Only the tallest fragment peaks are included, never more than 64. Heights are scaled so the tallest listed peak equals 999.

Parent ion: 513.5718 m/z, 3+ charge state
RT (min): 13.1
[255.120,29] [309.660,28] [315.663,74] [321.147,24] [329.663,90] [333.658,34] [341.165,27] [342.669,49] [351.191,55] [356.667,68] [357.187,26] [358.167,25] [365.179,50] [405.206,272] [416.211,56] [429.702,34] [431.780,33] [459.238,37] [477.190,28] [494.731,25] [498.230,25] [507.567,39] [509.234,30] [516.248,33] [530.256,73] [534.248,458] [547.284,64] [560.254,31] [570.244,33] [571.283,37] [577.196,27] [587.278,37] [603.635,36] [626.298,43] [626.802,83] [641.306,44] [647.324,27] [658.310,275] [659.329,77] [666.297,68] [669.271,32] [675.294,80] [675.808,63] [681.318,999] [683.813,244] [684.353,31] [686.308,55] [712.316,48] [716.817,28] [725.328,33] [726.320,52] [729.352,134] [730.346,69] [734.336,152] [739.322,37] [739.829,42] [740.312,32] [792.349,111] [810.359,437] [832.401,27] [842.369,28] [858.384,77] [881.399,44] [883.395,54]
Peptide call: ATDKNQAEFETER
Probability correct: 0.99
Competing matches: none
Modified residues: none
Theoretical neutral mass: 1537.7009 Da
Mass error: -4.7 ppm
Matched intensity: 71%
Residues whose order the peaks leave open: T11-R13
Assignments: b6-NH3 2+ (321.147); b6 2+ (329.663); y5 2+ (341.165); b7-NH3 2+ (356.667); b7 2+ (365.179); y3 (405.206); b4 (416.211); b8 2+ (429.702); p-H2O 3+ (507.567); y4-H2O (516.248); b5 (530.256); y4 (534.248); y10 2+ (626.298); b6 (658.310); y11-NH3 2+ (675.294); y5 (681.318); y11 2+ (683.813); b7-NH3 (712.316); y12-H2O 2+ (725.328); b7 (729.352); y12 2+ (734.336); y6-H2O (792.349); y6 (810.359); b8 (858.384); y7 (881.399)

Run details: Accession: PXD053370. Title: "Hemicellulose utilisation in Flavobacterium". Biological source: Flavobacterium sp. F52. Sample conditions: strain: DSM2064 (UW101); material: whole cells; medium: minimal A medium with xyloglucan. The proteins had been digested by trypsin. Note that the instrument was Orbitrap Fusion.